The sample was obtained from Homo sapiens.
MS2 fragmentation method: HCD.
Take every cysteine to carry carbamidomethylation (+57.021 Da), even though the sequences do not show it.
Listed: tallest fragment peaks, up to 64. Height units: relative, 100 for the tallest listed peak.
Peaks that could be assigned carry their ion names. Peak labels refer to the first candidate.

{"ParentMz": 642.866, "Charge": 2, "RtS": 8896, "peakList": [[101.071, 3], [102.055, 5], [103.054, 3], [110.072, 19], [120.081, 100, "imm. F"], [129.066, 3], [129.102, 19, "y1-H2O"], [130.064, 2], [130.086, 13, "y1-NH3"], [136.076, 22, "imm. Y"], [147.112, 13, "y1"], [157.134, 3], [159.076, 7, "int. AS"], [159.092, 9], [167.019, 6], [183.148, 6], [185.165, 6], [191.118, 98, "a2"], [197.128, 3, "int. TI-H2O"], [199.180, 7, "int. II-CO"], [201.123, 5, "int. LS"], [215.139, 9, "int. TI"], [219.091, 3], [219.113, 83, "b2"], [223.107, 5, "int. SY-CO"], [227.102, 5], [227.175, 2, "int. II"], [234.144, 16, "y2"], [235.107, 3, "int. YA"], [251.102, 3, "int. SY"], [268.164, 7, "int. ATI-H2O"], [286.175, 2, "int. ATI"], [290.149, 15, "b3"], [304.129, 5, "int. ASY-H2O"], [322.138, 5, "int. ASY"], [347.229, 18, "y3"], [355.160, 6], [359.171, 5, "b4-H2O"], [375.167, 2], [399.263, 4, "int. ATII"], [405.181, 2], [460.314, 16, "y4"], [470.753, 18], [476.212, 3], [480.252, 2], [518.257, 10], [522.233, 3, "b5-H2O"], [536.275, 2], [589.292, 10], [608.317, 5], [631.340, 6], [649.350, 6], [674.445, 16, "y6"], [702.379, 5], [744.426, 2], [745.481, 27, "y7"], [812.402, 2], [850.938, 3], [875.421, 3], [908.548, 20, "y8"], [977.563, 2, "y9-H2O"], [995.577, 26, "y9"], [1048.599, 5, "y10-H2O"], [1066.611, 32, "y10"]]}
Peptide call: AFASYATIILSK
Confidence in the match: secure
Not ruled out: n/a
Mods: none | Elemental formula: C61H97N13O17 | Intensity explained: 79% | Backbone bonds with an ion: 9 of 11 | From protein: Microsomal glutathione S-transferase 1 (MGST1, P10620) | Residues: 15-26 | Species: Homo sapiens | Observed mass: 1283.717 Da | Stretches of unproven order: A1-F2, T7-I8